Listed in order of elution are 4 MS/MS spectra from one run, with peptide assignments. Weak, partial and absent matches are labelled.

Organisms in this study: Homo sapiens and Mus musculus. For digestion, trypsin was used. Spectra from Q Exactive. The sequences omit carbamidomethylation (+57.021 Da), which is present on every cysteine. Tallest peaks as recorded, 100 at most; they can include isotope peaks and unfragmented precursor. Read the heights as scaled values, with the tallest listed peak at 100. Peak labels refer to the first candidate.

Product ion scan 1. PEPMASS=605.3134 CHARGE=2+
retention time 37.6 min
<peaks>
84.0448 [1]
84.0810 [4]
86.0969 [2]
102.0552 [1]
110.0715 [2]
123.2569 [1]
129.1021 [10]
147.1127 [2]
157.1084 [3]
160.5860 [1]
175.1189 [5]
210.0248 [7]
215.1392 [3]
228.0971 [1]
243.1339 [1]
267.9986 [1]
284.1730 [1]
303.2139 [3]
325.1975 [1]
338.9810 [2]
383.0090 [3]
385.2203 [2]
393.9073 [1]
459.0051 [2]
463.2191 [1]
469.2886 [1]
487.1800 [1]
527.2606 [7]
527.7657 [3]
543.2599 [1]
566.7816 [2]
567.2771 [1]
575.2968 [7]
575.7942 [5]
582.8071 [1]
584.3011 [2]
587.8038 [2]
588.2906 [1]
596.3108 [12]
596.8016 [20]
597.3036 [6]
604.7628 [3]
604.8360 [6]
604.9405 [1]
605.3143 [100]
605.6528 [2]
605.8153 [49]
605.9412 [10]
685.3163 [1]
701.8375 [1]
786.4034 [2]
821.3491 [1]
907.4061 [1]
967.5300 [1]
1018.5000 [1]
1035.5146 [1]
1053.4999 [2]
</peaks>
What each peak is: 175.1189 [y1]; 303.2139 [y2]; 1053.4999 [y8]; 527.2606 [y8^2+]; 385.2203 [b3]; 907.4061 [b7]; 1035.5146 [b8]; 157.1084 [y1-18]; 1018.5000 [b8-17]; 596.3108 [precursor-18^2+]; 596.8016 [precursor-17^2+]; 605.3143 [precursor^2+]; 215.1392 [internal EL-28]; 243.1339 [internal EL]; 84.0448 [E-18 immonium]; 84.0810 [K-17 immonium]; 86.0969 [L/I immonium]; 102.0552 [E immonium]; 527.7657 [y8^2+ isotope]; 597.3036 [precursor-17^2+ isotope]; 605.8153 [precursor^2+ isotope]
Proposed sequence: RVEEELEKR, carrying a sodium ion in place of a proton (+21.982 Da) at an undetermined site
Est. probability: 90%
Could also be: nothing close

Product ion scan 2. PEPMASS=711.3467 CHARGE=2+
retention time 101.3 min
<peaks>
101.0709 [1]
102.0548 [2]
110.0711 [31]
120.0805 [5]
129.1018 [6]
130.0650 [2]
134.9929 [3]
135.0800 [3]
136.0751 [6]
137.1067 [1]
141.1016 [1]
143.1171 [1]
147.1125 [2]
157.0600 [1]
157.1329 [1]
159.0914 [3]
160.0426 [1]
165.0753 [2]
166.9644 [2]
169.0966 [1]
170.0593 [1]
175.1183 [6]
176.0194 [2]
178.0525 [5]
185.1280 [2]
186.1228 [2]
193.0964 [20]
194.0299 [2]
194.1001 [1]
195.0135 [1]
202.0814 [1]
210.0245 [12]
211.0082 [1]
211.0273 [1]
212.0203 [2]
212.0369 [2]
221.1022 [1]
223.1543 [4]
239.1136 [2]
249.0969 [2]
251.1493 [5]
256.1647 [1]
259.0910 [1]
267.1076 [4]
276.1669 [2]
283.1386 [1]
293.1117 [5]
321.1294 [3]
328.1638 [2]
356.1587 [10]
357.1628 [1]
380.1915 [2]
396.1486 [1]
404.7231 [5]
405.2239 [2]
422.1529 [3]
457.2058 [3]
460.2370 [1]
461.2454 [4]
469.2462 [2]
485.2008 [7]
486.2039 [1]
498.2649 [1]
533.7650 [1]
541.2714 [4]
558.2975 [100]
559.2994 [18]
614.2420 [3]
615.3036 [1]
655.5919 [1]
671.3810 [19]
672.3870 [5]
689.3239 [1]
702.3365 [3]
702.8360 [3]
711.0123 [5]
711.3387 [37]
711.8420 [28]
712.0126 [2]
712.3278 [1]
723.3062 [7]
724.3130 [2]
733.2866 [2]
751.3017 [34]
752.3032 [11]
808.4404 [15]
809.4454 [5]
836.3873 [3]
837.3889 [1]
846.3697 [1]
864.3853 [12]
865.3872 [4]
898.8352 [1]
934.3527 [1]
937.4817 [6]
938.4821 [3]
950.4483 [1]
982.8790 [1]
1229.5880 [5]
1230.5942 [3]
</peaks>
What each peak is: -
Proposed sequence: no confident match

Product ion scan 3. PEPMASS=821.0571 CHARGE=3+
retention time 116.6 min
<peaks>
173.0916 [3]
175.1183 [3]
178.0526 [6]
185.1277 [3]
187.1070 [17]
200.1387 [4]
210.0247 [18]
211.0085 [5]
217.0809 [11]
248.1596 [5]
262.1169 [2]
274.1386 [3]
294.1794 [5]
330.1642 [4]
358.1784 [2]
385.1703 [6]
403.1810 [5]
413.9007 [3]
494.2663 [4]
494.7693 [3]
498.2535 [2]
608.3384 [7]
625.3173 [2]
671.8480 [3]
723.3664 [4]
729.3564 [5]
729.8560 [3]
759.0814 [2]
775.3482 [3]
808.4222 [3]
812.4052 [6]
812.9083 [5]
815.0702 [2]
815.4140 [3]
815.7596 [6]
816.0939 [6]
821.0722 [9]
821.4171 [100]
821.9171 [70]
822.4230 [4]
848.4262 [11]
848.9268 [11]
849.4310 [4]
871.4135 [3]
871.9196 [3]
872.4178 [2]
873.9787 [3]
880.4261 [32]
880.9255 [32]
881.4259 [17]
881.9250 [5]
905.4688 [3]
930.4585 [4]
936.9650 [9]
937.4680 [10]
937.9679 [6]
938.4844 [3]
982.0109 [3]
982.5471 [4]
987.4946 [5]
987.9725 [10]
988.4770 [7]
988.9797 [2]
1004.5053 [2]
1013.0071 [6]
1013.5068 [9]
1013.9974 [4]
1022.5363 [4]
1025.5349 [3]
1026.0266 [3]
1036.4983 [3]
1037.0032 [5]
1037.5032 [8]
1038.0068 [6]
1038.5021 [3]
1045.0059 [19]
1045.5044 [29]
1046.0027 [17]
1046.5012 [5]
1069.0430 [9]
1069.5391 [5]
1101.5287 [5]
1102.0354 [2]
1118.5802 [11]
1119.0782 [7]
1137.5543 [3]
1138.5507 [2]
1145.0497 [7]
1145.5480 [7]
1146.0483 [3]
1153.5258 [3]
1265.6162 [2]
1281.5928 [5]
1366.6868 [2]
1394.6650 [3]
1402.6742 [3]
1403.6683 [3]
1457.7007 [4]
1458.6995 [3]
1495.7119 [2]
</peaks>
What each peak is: 175.1183 [y1]; 808.4222 [y13^2+]; 930.4585 [y15^2+]; 987.9725 [y16^2+]; 1037.5032 [y17^2+]; 1101.5287 [y19^2+]; 1145.0497 [y20^2+]; 173.0916 [b2]; 815.0702 [precursor-18^3+]; 988.4770 [y16^2+ isotope]; 988.9797 [y16^2+ 2nd isotope]; 1038.0068 [y17^2+ isotope]; 1038.5021 [y17^2+ 2nd isotope]; 1102.0354 [y19^2+ isotope]; 1145.5480 [y20^2+ isotope]; 1146.0483 [y20^2+ 2nd isotope]
Proposed sequence: TASGAVDEDALTLEELEEQ[Deamidated]QRR
Est. probability: 40%
Could also be: TASGAVDEDALTLEELEEQQ[Deamidated]RR (prob. 40%)

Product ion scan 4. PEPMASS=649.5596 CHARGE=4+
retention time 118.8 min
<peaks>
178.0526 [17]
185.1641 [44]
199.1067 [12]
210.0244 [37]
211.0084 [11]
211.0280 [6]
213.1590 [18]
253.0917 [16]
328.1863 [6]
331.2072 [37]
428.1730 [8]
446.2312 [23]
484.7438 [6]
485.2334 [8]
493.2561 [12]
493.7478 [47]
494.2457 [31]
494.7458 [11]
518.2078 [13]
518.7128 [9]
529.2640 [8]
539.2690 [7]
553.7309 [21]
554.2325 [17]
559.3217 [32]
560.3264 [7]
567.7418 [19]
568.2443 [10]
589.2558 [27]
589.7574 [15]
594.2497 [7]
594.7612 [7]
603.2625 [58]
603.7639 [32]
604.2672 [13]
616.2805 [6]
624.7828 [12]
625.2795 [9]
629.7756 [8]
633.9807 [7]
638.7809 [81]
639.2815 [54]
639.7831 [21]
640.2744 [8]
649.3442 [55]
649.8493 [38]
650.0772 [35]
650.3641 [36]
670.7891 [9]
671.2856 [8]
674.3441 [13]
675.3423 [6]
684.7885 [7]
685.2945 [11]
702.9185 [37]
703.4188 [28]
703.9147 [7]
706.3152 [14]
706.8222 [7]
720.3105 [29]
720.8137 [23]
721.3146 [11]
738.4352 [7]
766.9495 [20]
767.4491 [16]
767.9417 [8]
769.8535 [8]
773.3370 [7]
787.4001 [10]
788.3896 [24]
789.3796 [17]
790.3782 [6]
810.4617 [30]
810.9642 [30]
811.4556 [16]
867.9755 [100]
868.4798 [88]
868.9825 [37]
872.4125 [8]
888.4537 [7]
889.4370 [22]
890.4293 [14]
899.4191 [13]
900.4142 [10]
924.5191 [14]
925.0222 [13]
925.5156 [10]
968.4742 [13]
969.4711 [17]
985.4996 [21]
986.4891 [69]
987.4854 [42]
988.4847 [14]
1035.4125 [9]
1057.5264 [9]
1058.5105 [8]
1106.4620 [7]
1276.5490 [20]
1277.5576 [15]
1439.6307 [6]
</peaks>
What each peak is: 331.2072 [y3]; 446.2312 [y4]; 559.3217 [y5]; 674.3441 [y6]; 788.3896 [y7]; 889.4370 [y8]; 986.4891 [y9]; 493.7478 [y9^2+]; 1057.5264 [y10]; 529.2640 [y10^2+]; 253.0917 [b2]; 1035.4125 [b9]; 518.2078 [b9^2+]; 567.7418 [b10^2+]; 603.2625 [b11^2+]; 1276.5490 [b12]; 638.7809 [b12^2+]; 1439.6307 [b13]; 720.3105 [b13^2+]; 769.8535 [b14^2+]; 872.4125 [y8-17]; 968.4742 [y9-18]; 969.4711 [y9-17]; 484.7438 [y9-18^2+]; 485.2334 [y9-17^2+]; 594.2497 [b11-18^2+]; 629.7756 [b12-18^2+]; 199.1067 [internal PT]; 428.1730 [internal PTND]; 494.2457 [y9^2+ isotope]; 494.7458 [y9^2+ 2nd isotope]; 518.7128 [b9^2+ isotope]; 560.3264 [y5 isotope]; 568.2443 [b10^2+ isotope]; 603.7639 [b11^2+ isotope]; 604.2672 [b11^2+ 2nd isotope]; 639.2815 [b12^2+ isotope]; 639.7831 [b12^2+ 2nd isotope]; 675.3423 [y6 isotope]; 720.8137 [b13^2+ isotope]; 721.3146 [b13^2+ 2nd isotope]; 987.4854 [y9 isotope]; 988.4847 [y9 2nd isotope]; 1277.5576 [b12 isotope]
Proposed sequence: DHYKDFGGDVAAYVAPTNDLN[Deamidated]GVR
Est. probability: 99%
Could also be: nothing close
Modified residues: deamidation on N21 | Elemental formula: C114H167N31O39 | Intensity explained: 46% | Cleavages seen: 14 of 23